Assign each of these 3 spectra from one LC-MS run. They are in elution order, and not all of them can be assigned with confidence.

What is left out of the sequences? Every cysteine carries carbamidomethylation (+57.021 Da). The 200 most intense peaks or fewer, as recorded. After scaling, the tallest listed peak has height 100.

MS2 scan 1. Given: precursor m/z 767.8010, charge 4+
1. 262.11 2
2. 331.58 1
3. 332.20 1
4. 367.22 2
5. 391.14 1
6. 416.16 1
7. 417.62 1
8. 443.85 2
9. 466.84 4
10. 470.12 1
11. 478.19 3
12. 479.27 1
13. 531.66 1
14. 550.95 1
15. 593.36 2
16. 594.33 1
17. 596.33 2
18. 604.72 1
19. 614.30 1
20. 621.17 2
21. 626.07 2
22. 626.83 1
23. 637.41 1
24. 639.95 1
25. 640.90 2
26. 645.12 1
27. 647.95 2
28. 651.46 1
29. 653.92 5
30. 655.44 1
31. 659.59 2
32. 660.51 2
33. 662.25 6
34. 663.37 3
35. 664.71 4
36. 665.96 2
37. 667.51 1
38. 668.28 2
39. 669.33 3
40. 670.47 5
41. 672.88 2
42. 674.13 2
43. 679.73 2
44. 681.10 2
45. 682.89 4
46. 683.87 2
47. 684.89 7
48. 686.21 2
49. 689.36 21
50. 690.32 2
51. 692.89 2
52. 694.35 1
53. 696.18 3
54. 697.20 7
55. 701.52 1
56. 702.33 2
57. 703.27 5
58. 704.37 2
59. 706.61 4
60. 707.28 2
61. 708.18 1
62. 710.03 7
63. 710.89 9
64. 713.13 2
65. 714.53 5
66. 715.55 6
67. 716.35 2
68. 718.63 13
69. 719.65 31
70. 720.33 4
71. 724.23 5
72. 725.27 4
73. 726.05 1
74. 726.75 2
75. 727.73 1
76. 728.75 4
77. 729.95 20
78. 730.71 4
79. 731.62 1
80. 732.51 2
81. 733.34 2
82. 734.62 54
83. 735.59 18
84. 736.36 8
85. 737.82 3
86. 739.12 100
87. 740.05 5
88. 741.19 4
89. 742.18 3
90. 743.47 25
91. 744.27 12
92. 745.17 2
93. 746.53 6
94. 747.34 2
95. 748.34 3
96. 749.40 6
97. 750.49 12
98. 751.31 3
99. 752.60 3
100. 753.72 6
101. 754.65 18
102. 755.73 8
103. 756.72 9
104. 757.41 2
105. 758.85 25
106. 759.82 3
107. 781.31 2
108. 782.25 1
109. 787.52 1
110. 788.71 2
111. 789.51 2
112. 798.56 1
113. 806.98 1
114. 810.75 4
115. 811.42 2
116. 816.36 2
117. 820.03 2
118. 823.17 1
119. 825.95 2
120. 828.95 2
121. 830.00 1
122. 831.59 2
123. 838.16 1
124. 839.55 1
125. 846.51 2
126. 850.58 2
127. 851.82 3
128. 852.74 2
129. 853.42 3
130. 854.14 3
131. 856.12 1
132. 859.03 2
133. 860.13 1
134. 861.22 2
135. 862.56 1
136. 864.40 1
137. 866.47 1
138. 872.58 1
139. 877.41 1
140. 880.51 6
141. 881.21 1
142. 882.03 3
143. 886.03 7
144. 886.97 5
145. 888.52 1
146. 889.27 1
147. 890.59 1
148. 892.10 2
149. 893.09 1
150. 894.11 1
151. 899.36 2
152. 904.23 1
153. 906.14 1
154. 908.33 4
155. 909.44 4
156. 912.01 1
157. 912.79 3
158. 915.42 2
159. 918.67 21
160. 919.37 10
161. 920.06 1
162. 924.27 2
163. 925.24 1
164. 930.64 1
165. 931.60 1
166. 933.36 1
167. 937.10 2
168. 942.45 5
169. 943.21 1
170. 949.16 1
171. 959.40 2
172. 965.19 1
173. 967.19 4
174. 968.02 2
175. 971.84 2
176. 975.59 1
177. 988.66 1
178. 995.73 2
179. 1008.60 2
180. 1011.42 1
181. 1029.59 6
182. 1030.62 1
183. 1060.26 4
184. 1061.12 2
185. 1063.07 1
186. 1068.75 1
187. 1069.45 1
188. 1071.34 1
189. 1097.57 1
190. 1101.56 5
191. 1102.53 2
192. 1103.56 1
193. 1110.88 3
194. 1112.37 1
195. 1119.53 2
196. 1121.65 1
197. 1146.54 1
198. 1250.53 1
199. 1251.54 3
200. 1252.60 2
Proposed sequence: EDAPPEDKES(+79.97)ESEAKLDGETAS(+79.97)DSESR (confidence 40%); EDAPPEDKESES(+79.97)EAKLDGETAS(+79.97)DSESR (confidence 30%); EDAPPEDKES(+79.97)ESEAKLDGET(+79.97)ASDSESR (confidence 5%); EDAPPEDKESES(+79.97)EAKLDGET(+79.97)ASDSESR (confidence 5%); something unlisted (confidence 20%)
Protein's organism: Mus musculus
Explained peaks for the leading candidate: y4 (478.19) | y5 +D (593.36) | y19 3+ (729.95) | y6-H3PO4 (662.25) | b16 2+ or y24 3+ (918.67) | prec-H3PO4 4+ (743.47) | y4 iso1 (479.27) | y5 iso1 (594.33) | y6-H3PO4 iso1 (663.37)

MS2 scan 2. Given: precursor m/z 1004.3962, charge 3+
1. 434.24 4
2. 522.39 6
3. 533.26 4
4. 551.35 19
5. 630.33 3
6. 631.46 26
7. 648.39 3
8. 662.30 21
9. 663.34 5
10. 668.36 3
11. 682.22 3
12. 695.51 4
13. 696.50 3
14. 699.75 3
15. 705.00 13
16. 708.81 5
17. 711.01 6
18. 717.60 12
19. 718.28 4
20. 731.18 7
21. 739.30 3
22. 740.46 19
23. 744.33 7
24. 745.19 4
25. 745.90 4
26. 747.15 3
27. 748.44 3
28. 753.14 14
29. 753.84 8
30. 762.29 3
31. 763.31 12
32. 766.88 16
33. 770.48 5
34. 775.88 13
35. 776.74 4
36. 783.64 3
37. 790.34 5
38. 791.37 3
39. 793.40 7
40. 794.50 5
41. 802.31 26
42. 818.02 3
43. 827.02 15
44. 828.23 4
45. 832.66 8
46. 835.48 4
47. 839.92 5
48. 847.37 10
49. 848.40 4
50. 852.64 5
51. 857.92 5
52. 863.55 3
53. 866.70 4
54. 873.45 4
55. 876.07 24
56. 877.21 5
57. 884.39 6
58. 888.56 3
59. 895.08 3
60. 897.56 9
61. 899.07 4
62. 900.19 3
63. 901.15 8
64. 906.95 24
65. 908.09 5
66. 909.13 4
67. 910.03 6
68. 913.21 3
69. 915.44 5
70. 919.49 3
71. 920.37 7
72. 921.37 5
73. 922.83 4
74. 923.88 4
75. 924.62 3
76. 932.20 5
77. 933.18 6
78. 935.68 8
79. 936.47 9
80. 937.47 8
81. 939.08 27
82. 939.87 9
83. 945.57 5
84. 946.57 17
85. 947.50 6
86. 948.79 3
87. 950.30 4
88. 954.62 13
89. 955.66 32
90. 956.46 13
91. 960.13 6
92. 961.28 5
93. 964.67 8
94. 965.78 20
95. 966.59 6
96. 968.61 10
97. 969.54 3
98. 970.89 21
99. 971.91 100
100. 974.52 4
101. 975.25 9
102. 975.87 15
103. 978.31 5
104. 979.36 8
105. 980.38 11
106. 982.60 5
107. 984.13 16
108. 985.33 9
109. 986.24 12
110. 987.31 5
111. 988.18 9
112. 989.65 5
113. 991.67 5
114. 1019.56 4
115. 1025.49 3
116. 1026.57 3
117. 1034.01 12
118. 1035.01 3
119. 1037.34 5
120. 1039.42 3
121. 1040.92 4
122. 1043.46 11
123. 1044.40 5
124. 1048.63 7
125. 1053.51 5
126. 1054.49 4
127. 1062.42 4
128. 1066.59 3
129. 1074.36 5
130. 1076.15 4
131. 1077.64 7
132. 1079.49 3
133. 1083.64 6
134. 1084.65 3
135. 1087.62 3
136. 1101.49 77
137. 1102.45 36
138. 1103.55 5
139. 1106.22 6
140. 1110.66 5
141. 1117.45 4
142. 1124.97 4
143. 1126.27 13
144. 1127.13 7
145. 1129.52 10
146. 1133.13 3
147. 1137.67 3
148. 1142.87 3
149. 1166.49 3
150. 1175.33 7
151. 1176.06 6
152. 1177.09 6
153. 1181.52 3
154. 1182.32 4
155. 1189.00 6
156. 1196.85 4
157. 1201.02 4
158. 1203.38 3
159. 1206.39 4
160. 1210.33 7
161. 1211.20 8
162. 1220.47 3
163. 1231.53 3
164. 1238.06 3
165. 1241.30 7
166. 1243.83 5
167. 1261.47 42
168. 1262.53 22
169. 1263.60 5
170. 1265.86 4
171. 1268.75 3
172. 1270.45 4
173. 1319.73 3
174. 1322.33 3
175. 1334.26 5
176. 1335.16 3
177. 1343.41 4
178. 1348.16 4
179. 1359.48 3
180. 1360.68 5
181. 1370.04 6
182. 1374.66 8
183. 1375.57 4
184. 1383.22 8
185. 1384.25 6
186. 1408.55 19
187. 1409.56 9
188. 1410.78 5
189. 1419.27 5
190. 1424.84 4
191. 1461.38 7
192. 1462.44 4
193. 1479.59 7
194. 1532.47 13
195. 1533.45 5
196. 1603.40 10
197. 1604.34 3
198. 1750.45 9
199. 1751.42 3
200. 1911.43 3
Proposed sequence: ATDS(+79.97)HSDS(+79.97)EEELAAFCPQLDDSTVAR (confidence 25%); ATDS(+79.97)HS(+79.97)DSEEELAAFCPQLDDSTVAR (confidence 20%); ATDSHS(+79.97)DS(+79.97)EEELAAFCPQLDDSTVAR (confidence 20%); AT(+79.97)DSHSDS(+79.97)EEELAAFCPQLDDSTVAR (confidence 15%); something unlisted (confidence 20%)
Explained peaks for the leading candidate: y5 (533.26) | y7 +DD (763.31) | y10 +PQL (1101.49) | y10 2+ (551.35) | y11 +C (1261.47) | y11 2+ (631.46) | y12 +F (1408.55) | y12 2+ (705.00) | y13 +A (1479.59) | y13 2+ (740.46) | y14 2+ +A (775.88) | y15 2+ +L (832.66) | b12 (1461.38) | b13 +A (1532.47) | b14 +A (1603.40) | b14 2+ (802.31) | b15 +F (1750.45) | b16 2+ +C (955.66) | b13-H3PO4 2+ (717.60) | b14-H3PO4 2+ (753.14) | b15-H3PO4 2+ (827.02) | b16-H3PO4 2+ (906.95) | b25-H3PO4 2+ (1370.04) | b13 2+ or y14-H2O 2+ (766.88) | b15 2+ or y23-H3PO4 3+ (876.07) | prec-H3PO4 3+ (971.91) | y10 iso1 (1102.45) | y11 iso1 (1262.53) | y12 iso1 (1409.56) | b12 iso1 (1462.44) | b13 iso1 (1533.45) | b14 iso1 (1604.34) | b15 iso1 (1751.42)

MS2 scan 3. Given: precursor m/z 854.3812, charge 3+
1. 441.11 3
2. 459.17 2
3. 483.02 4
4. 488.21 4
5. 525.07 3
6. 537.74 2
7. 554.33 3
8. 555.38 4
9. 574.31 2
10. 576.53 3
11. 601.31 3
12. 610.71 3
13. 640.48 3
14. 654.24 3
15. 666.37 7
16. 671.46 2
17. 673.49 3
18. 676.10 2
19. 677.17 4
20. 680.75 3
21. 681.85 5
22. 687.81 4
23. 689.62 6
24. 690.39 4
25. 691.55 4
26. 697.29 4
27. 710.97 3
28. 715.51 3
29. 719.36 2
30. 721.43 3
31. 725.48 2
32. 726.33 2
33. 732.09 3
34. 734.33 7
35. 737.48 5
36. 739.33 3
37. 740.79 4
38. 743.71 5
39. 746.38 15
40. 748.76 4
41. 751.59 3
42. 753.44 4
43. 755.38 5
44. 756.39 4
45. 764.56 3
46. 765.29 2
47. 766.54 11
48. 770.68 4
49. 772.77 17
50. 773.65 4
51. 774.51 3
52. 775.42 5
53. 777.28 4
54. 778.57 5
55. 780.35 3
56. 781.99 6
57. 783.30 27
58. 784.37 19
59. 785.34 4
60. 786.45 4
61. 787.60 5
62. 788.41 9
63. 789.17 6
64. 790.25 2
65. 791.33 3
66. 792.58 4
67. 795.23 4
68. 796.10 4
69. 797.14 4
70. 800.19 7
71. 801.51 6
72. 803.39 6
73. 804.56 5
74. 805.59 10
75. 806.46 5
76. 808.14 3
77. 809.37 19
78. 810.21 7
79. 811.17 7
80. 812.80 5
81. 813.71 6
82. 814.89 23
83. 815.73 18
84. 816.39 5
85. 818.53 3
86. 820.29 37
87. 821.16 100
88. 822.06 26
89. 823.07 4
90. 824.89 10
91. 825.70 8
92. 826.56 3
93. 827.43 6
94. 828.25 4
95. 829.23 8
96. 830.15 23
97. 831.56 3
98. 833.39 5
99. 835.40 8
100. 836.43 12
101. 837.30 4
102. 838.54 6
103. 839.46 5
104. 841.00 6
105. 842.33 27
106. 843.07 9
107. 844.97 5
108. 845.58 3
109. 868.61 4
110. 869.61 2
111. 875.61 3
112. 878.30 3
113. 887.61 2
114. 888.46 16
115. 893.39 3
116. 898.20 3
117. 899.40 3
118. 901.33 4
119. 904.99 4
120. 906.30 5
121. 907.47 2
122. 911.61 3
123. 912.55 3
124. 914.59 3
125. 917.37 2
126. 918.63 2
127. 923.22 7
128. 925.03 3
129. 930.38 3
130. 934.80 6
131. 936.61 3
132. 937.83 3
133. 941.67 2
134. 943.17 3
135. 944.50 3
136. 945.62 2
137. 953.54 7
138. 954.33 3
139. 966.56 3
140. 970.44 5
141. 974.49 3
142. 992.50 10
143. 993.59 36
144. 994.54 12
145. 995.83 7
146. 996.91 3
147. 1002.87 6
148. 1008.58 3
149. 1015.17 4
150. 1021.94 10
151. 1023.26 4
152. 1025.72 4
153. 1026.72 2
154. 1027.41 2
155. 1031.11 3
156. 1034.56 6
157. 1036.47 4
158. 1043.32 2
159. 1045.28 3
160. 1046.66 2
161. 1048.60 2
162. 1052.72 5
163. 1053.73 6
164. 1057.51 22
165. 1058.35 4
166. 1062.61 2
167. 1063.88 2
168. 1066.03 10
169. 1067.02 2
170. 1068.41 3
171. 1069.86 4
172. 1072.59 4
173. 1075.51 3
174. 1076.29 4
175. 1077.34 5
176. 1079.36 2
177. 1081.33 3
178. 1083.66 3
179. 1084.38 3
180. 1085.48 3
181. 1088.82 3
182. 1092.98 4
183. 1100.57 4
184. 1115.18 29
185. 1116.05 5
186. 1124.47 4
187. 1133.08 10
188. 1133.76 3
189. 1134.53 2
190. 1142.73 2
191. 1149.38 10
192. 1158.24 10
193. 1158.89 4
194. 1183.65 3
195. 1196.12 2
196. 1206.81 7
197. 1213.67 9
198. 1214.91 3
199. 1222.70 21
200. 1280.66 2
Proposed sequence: (-17.03)-QGGASQSDKT(+79.97)PEELFHPLGADSQV (confidence 85%); something unlisted (confidence 15%)
Calculated mass: 2560.1119 Da
Intensity explained: 21%
Bonds covered: 12 of 23
Protein's organism: Mus musculus
Explained peaks: y11 (1183.65) | y20 2+ (1133.08) | b9 (842.33) | b14 2+ (746.38) | b15 2+ +F (820.29) | b16 2+ +H (888.46) | b18 2+ +PL (993.59) | b19 2+ +G (1021.94) | b20 2+ +A (1057.51) | b21 2+ +D (1115.18) | b22 3+ +S (772.77) | b23 2+ +Q (1222.70) | b21-H3PO4 2+ (1066.03) | b23-H2O 2+ (1213.67)

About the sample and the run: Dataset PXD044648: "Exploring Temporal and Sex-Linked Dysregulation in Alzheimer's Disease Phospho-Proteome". Species of origin: Mus musculus. The digesting enzyme was trypsin. Mass spectrometer: LTQ Orbitrap Elite. Fragmentation method: CID. Expect fragment mass errors of up to 0.5 m/z.